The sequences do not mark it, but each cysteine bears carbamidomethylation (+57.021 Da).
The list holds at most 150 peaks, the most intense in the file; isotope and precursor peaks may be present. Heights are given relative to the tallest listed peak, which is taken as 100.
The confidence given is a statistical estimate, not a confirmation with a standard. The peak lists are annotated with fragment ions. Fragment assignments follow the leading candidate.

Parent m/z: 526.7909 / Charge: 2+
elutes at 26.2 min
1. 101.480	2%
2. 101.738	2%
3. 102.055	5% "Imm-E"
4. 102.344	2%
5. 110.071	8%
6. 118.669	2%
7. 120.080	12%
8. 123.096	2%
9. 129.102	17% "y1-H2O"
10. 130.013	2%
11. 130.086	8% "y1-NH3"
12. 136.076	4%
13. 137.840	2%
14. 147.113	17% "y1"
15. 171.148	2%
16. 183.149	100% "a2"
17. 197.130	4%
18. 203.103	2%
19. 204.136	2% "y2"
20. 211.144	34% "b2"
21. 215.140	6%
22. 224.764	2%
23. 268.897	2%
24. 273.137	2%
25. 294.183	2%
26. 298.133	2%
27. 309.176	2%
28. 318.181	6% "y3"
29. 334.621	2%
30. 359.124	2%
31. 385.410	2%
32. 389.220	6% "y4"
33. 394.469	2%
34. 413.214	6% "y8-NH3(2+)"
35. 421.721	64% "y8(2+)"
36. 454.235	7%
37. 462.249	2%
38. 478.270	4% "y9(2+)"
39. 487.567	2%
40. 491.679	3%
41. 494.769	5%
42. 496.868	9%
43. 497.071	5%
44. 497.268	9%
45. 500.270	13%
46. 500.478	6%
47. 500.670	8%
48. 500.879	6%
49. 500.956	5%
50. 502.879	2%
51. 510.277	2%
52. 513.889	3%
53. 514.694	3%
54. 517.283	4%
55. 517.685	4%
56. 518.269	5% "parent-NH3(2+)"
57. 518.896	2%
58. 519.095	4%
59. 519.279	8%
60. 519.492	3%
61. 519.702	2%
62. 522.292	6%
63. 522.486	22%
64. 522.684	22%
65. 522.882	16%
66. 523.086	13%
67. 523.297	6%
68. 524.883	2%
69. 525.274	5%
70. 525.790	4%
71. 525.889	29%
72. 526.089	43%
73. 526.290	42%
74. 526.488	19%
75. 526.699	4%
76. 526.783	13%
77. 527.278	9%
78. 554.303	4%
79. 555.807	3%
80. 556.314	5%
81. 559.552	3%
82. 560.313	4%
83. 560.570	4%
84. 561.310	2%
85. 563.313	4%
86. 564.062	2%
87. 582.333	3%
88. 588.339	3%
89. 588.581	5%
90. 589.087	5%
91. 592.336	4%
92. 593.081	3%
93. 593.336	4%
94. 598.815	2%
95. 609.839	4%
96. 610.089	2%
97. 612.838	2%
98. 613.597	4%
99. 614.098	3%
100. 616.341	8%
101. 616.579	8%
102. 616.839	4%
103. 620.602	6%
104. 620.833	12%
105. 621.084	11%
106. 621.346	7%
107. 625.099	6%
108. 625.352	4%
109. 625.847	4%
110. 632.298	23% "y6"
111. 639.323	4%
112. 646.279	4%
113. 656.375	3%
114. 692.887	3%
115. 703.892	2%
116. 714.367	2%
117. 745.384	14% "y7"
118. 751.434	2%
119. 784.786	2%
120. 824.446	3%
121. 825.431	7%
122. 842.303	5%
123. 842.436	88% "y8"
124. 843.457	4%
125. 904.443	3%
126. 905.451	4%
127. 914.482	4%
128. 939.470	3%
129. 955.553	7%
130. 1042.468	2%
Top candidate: PLPINEANGK
Confidence in the match: 0.99
Chemical formula: C46H77N13O15
Monoisotopic mass: 1051.5662 Da
Precursor error: +1.0 ppm
Matched intensity: 38%
Source protein: Leukemia inhibitory factor receptor (LIFR, P42702)
Position in protein: 558-567
Species: Homo sapiens

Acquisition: The sample was obtained from Homo sapiens. The proteins were cleaved with trypsin. Fragmentation = HCD.